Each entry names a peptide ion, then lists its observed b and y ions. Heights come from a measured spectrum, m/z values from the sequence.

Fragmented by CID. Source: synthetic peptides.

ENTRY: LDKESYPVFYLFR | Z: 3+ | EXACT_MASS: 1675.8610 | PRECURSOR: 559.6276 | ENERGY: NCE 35
Mass,intensity,annotation
1079.541,30,b9
941.524,30,y7
932.472,250,b8
844.472,70,y6
782.396,20,y12^2+
751.882,10,b12^2+
745.403,1000,y5
736.351,250,b6
724.882,50,y11^2+
678.348,80,b11^2+
621.806,90,b10^2+
598.335,400,y4
573.288,20,b5
552.797,10,y8^2+
540.274,230,b9^2+
471.266,370,y7^2+
466.740,600,b8^2+
435.271,270,y3
417.206,380,b7^2+
373.205,420,y5^2+
368.679,30,b6^2+
322.187,150,y2
299.671,40,y4^2+
229.118,10,b2

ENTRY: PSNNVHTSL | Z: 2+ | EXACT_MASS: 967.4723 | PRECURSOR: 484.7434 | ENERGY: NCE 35
Mass,intensity,annotation
871.427,291,y8
837.385,76,b8
784.395,291,y7
750.353,228,b7
670.352,89,y6
649.305,633,b6
556.309,101,y5
512.246,532,b5
457.241,1000,y4
436.217,63,y8^2+
419.196,607,b8^2+
413.178,190,b4
392.701,63,y7^2+
375.680,797,b7^2+
335.680,25,y6^2+
325.156,279,b6^2+
320.182,203,y3
299.135,63,b3
229.124,25,y4^2+
219.134,228,y2
185.092,139,b2

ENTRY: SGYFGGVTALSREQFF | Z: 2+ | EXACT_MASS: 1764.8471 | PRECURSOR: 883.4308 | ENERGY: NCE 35
Mass,intensity,annotation
1458.738,20,y13
1453.707,170,b14
1325.648,150,b13
1311.669,110,y12
1254.648,60,y11
1197.626,130,y10
1196.606,170,b12
1098.558,340,y9
1040.505,60,b11
997.510,170,y8
953.473,130,b10
926.473,210,y7
840.389,70,b9
839.915,20,y15^2+
813.389,320,y6
811.404,40,y14^2+
800.891,1000,b15^2+
769.352,60,b8
729.872,50,y13^2+
727.357,460,b14^2+
726.357,190,y5
668.304,110,b7
663.328,50,b13^2+
598.807,10,b12^2+
570.256,20,y4
569.235,20,b6
512.214,10,b5
455.193,20,b4
441.213,20,y3
313.155,70,y2
308.124,20,b3

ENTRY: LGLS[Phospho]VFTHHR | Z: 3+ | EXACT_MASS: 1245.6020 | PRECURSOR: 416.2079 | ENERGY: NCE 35
Mass,intensity,annotation
796.421,10,y6
697.332,30,b6
567.266,1000,y9^2+
550.264,50,b5
538.755,200,y8^2+
536.752,60,b9^2+
482.213,140,y7^2+
468.223,10,b8^2+
449.237,50,y3
398.714,230,y6^2+
312.178,80,y2
284.197,30,b3
225.122,40,y3^2+
175.119,60,y1
171.113,130,b2

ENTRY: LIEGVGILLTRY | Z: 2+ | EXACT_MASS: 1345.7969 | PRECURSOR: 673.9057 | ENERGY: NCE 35
Mass,intensity,annotation
1165.730,51,b11
1120.636,169,y10
1009.629,85,b10
991.594,186,y9
934.572,34,y8
908.582,169,b9
835.504,559,y7
795.497,186,b8
778.482,102,y6
682.413,85,b7
665.398,305,y5
583.369,1000,b11^2+
569.329,305,b6
560.822,237,y10^2+
552.314,322,y4
512.308,220,b5
467.790,34,y8^2+
439.230,254,y3
413.239,34,b4
356.218,34,b3
338.182,102,y2
227.175,51,b2

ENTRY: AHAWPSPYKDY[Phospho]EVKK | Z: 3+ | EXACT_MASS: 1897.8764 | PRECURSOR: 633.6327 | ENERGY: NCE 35
Mass,intensity,annotation
1249.586,20,y9
1153.542,10,b10
1038.516,30,b9
989.470,30,y7
914.427,20,y14^2+
910.421,40,b8
876.893,110,b14^2+
861.375,20,y6
845.897,510,y13^2+
812.845,110,b13^2+
810.379,360,y12^2+
763.311,130,b12^2+
747.357,60,b7
746.348,40,y5
717.339,470,y11^2+
698.790,30,b11^2+
668.813,50,y10^2+
650.305,50,b6
625.297,1000,y9^2+
577.275,250,b10^2+
563.273,100,b5
519.761,330,b9^2+
503.319,180,y4
495.239,40,y7^2+
466.220,150,b4
455.714,30,b8^2+
431.191,20,y6^2+
374.276,430,y3
325.656,20,b6^2+
280.140,120,b3
275.208,80,y2
252.163,10,y4^2+
233.614,10,b4^2+
209.103,180,b2

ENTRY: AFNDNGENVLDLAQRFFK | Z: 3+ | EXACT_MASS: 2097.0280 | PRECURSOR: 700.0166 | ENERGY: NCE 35
Mass,intensity,annotation
940.469,1000,y16^2+
883.447,230,y15^2+
825.934,200,y14^2+
768.912,170,y13^2+
740.401,30,y12^2+
675.880,80,y11^2+
619.247,10,b6
569.324,10,y9^2+
562.226,10,b5
455.269,10,y7^2+
448.183,20,b4
219.113,30,b2

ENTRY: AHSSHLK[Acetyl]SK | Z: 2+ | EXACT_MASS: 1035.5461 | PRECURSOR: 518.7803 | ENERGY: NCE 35
Mass,intensity,annotation
890.448,220,b8
828.457,1000,y7
803.416,150,b7
741.425,310,y6
654.393,110,y5
633.310,80,b6
483.262,310,y8^2+
445.728,80,b8^2+
414.732,60,y7^2+
404.250,150,y3
402.212,50,b7^2+
383.167,30,b4
371.216,50,y6^2+
327.700,10,y5^2+
317.159,50,b6^2+
296.135,90,b3
259.171,80,y4^2+
234.145,80,y2
209.103,500,b2
192.087,100,b4^2+
147.113,20,y1

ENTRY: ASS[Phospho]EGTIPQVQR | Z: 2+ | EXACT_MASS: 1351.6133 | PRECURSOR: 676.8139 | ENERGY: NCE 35
Mass,intensity,annotation
898.510,30,y8
841.489,10,y7
740.441,40,y6
726.271,30,b7
641.295,20,y11^2+
627.357,1000,y5
613.187,30,b6
530.305,20,y4
402.246,20,y3
303.178,20,y2